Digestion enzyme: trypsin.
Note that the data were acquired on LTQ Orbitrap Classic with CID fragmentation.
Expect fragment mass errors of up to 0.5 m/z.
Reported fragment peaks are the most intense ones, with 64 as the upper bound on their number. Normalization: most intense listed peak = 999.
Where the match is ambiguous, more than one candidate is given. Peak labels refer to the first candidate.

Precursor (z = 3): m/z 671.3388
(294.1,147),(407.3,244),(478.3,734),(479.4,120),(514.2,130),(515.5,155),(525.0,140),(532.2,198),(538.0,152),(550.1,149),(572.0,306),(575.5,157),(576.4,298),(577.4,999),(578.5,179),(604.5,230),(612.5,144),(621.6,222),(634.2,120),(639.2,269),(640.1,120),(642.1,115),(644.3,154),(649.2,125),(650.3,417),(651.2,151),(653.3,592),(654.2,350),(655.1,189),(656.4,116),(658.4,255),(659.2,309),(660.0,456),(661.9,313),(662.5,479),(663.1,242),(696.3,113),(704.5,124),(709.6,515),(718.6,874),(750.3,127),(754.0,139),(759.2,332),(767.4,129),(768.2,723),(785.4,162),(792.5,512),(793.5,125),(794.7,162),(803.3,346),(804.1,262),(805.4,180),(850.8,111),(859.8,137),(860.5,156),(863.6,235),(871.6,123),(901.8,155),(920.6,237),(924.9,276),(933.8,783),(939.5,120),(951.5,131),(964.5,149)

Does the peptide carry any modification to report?
Yes, it has oxidation on M16.

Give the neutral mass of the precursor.
(m/z − 1.00728) × 3 = 2010.995 Da.

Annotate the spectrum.
294.1 y2+
407.3 y3+
478.3 y4+
577.4 y5+
805.4 y7+
920.6 y8+
525.0 y9++
575.5 y10++
621.6 b5+
750.3 b6+
863.6 b7+
964.5 b8+
604.5 b10++
718.6 b12++
768.2 b13++
803.3 b14++
933.8 b16++
709.6 b12-H2O++
479.4 y4+ M+1
578.5 y5+ M+1

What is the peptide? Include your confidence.
KFTDEELTQDEVVALM[+15.9949]K - high, 90%

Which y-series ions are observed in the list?
y2, y3, y4, y5, y7, y8, y9 and y10.